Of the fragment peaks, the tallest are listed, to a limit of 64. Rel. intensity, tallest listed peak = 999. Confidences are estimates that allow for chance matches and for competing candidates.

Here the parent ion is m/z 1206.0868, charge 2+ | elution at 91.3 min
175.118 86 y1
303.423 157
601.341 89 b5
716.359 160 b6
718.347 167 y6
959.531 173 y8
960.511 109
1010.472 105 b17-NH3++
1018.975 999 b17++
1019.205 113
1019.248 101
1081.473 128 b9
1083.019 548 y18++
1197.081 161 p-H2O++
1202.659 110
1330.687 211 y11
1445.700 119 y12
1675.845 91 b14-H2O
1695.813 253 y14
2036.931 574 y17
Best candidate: FVKPEDSYDELEKLTNQAER (prob. 0.99)
Chemical formula: C105H163N27O38; Calculated mass: 2410.1652 Da; Taxon: Bacillus atrophaeus; Stretches of unproven order: F1-V2, P4-E5, S7-Y8, E10-E12, K13-L14, T15-Q17, A18-E19

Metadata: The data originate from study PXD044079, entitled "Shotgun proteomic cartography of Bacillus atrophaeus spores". Biological source: Bacillus atrophaeus ATCC 9372. Recorded for this sample: strain: ATCC 9372; material: spores; extract: SDS-PAGE single band, trypsin digest. Proteolysis was carried out with trypsin. Analysis was carried out on Q Exactive HF.